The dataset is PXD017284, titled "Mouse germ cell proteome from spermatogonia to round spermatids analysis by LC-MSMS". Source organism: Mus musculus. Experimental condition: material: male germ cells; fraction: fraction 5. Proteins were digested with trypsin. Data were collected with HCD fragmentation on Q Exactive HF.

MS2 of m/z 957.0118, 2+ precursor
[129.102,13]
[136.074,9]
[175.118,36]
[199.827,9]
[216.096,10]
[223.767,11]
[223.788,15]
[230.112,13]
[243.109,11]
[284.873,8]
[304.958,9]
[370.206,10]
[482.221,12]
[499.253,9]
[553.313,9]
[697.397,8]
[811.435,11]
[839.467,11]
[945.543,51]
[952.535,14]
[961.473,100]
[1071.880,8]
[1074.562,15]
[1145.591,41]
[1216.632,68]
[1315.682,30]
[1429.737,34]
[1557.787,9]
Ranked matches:
1) KINQNVAALPVASSVMDR, 90%
Modifications: none
Chemical formula: C81H141N25O26S
Monoisotopic mass: 1912.0200 Da
Backbone bonds with an ion: 8 of 17
Organism: Mus musculus
Order not shown by the fragments: K1-N3, P10-D17
Peaks accounted for: 175.118 is y1, 243.109 is int(NQ), 697.397 is b6, 839.467 is b8, 961.473 is y9, 1074.562 is y10, 1145.591 is y11, 1216.632 is y12, 1315.682 is y13, 1429.737 is y14, 1557.787 is y15